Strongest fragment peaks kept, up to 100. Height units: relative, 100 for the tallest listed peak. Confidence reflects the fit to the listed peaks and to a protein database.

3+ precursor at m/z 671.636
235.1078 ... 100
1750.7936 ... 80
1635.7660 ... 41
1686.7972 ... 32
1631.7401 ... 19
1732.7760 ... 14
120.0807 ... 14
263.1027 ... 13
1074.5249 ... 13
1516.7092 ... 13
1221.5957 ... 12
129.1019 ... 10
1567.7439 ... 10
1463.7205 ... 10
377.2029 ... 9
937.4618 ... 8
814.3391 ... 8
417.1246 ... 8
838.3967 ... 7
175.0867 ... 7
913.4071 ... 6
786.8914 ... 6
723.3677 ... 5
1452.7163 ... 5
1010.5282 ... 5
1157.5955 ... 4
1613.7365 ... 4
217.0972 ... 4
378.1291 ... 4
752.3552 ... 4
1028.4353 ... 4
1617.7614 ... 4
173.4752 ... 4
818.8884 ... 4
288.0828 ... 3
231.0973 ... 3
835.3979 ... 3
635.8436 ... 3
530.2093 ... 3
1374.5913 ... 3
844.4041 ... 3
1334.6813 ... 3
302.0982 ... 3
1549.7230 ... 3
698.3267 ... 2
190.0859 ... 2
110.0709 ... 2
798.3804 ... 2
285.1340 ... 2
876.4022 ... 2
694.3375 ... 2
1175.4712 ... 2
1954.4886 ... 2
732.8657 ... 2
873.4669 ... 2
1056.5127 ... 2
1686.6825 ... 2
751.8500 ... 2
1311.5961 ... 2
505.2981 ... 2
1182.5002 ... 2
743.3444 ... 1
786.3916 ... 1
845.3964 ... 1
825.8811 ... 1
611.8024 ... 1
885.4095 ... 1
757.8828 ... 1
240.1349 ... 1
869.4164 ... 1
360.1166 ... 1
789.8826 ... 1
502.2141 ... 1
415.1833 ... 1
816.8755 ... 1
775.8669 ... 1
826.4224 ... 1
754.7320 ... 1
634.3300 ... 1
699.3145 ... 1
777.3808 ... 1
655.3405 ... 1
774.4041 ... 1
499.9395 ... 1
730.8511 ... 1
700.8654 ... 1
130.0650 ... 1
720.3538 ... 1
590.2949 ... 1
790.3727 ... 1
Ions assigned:
377.2029	y3 +KET
505.2981	y4 +K
723.3677	y6 +M(+15.99)A
838.3967	y7 +D
937.4618	y8 +V
1074.5249	y9 +H
1221.5957	y10 +F
1334.6813	y11 +I
1463.7205	y12 +E
789.8826	y13(2+) +D
1635.7660	y14 +G
1750.7936	y15 +D
263.1027	b2 +DF
378.1291	b3 +D
231.0973	y2-18
774.4041	y7-64
873.4669	y8-64
1010.5282	y9-64
1056.5127	y9-18
1157.5955	y10-64
757.8828	y13-64(2+)
1617.7614	y14-18
1686.7972	y15-64
1732.7760	y15-18
360.1166	b3-18
235.1078	a2
285.1340	internal-FH
288.0828	internal-DGD
302.0982	internal-GDE
415.1833	internal-GDEI
417.1246	internal-DGDE
110.0709	immonium H
120.0807	immonium F
Peptide call: DFDGDEIFHVDM(+15.99)AKKET
Reliability: very high
Alternative assignments: n/a
Chemical formula: C87H129N21O32S
Calculated monoisotopic mass: 2011.8833 Da
Cleavages seen: 12 of 16
Protein's organism: Homo sapiens
Order not shown by the fragments: D1-F2, M12-A13, K15-T17

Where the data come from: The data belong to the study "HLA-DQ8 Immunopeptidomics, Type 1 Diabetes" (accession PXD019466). Species of origin: Homo sapiens. Conditions of this sample: material: B lymphoblastoid cells (EBV-transformed), HLA-DQ8 immunopurified peptides; extract: anti-HLA-DQ immunoaffinity, acid elution. The peptides were not produced by a protease digestion step. The instrument used was Orbitrap Fusion.